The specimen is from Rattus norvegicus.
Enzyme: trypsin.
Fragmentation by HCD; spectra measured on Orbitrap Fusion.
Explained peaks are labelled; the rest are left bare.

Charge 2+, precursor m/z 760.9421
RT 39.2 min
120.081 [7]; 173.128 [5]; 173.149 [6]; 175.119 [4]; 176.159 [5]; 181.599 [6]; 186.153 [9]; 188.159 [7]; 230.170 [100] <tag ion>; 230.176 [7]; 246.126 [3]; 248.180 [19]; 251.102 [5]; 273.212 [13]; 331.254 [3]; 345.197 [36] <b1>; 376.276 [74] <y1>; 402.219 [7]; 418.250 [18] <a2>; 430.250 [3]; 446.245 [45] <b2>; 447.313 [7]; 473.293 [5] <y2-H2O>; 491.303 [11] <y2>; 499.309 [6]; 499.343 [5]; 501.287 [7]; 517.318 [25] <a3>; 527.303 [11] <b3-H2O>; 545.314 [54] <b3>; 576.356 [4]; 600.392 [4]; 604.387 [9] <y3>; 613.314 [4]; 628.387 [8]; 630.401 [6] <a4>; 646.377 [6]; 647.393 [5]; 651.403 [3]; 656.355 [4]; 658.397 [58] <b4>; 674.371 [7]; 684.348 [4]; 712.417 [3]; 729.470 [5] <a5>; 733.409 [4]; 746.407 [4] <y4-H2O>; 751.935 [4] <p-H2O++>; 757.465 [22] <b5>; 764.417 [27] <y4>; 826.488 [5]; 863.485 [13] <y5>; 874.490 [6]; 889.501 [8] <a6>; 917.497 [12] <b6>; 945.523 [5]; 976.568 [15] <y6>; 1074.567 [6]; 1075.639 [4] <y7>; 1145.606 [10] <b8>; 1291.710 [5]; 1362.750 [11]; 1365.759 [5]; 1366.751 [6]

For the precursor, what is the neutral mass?
It comes to 1519.870 Da, via (m/z − 1.00728) × 2.

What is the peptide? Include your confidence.
1. [TMT6plex]-DTVLVC[Carbamidomethyl]LDK[TMT6plex] (firm, 99%)